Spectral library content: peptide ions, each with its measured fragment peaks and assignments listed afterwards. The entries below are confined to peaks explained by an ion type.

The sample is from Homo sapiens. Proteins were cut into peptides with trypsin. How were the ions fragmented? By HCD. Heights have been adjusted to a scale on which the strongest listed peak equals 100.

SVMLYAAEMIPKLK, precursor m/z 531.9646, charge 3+
102.056:2% <immonium E>
104.053:13% <immonium M>
129.103:8% <y1-H2O>
130.087:3% <y1-NH3>
136.076:22% <immonium Y>
143.082:1% <int(AA)>
147.113:7% <y1>
159.113:100% <a2>
187.108:29% <b2>
201.087:3% <int(AE)>
207.113:10% <int(YA-CO)>
217.137:34% <int(ML-CO)>
226.155:9% <int(PK)>
235.108:10% <int(YA)>
245.132:19% <int(ML)>
249.160:7% <int(LY-CO)>
260.197:6% <y2>
272.124:1% <int(AAE)>
277.155:4% <int(LY)>
306.145:2% <int(YAA)>
318.149:4% <b3>
332.128:2% <int(AEM)>
339.240:4% <int(IPK)>
348.192:5% <int(LYA)>
408.195:7% <int(MLY)>
435.189:1% <int(YAAE)>
465.278:3% <y8++>
467.335:2% <y4-H2O>
479.233:3% <int(MLYA)>
485.346:37% <y4>
500.799:4% <y9++>
582.330:9% <y10++>
598.430:7% <y5>
638.870:3% <y11++>
704.391:3% <y12++>
729.470:9% <y6>
858.512:9% <y7>
929.551:18% <y8>
1000.586:14% <y9>
1163.649:9% <y10>
Match confidence: 99%

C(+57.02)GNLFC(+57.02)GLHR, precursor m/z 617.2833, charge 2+
110.072:46% <immonium H>
120.081:37% <immonium F>
133.043:57% <a1>
175.119:62% <y1>
218.060:45% <b2>
304.108:7% <a3>
312.177:41% <y2>
315.076:17% <b3-NH3>
332.103:75% <b3>
417.192:9% <a4>
445.187:30% <b4>
482.284:31% <y4>
537.268:6% <y9++>
575.230:9% <b5-NH3>
608.772:36% <parent-NH3++>
642.312:79% <y5>
789.383:100% <y6>
902.469:34% <y7>
1016.508:19% <y8>
1073.531:8% <y9>
Match confidence: 99%

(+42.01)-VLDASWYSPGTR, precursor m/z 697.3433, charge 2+
114.091:63% <a1>
136.075:24% <immonium Y>
175.119:22% <y1>
227.176:74% <a2>
255.170:27% <b2>
370.198:60% <b3>
430.242:27% <y4>
517.276:39% <y5>
680.342:51% <y6>
866.426:67% <y7>
953.465:52% <y8>
1024.504:36% <y9>
1139.506:100% <y10>
Match confidence: 99%

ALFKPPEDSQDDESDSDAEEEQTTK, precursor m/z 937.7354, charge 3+
102.055:6% <immonium E>
120.081:52% <immonium F>
129.102:100% <y1-H2O>
147.113:17% <y1>
157.133:48% <a2>
185.128:42% <b2>
201.087:6% <int(AE)>
203.066:12% <int(DS)>
217.082:5% <int(ES)>
245.077:8% <int(ED)>
248.160:16% <y2>
276.170:67% <int(FK)>
332.196:17% <b3>
349.208:25% <y3>
439.181:23% <int(PPED)>
460.238:7% <y4-NH3>
477.267:16% <y4>
526.213:5% <int(PPEDS)>
606.309:26% <y5>
654.272:5% <int(PPEDSQ)>
735.351:25% <y6>
846.380:6% <y7-H2O>
864.395:30% <y7>
898.467:13% <b8>
935.430:35% <y8>
985.495:5% <b9>
1050.461:32% <y9>
1137.491:36% <y10>
1167.445:6% <y21-H2O++>
1176.455:21% <y21++>
1252.516:23% <y11>
1321.529:5% <y12-H2O>
1339.537:30% <y12>
1343.617:6% <b12>
1450.580:6% <y13-H2O>
1468.596:6% <y13>
1472.651:5% <b13>
Match confidence: 99%

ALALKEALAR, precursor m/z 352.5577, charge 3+
102.055:4% <immonium E>
112.088:3% <immonium R-NH3>
157.134:100% <a2>
175.119:35% <y1>
185.129:22% <b2>
246.157:10% <y2>
256.166:3% <b3>
335.207:9% <y6-H2O++>
335.698:12% <y6-NH3++>
344.211:26% <y6++>
359.240:5% <y3>
400.754:4% <y7++>
427.269:3% <y8-H2O++>
430.278:22% <y4>
436.272:28% <y8++>
442.268:4% <int(ALKE)>
492.814:6% <y9++>
559.321:47% <y5>
687.414:33% <y6>
800.499:3% <y7>
Match confidence: 99%

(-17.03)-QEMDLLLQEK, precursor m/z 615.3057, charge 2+
129.102:9% <y1-H2O>
130.086:5% <y1-NH3>
147.112:7% <y1>
227.176:6% <int(LL)>
240.096:8% <int(QE-H2O)>
241.081:6% <b2>
242.148:6% <int(LQ)>
247.074:64% <int(MD)>
258.107:6% <int(QE)>
258.143:31% <y2-H2O>
276.154:29% <y2>
372.121:42% <b3>
386.202:38% <y3-H2O>
387.186:44% <y3-NH3>
404.211:24% <y3>
459.153:11% <a4>
487.147:100% <b4>
517.297:90% <y4>
600.235:10% <b5>
630.380:76% <y5>
743.463:10% <y6>
858.490:8% <y7>
Match confidence: 99%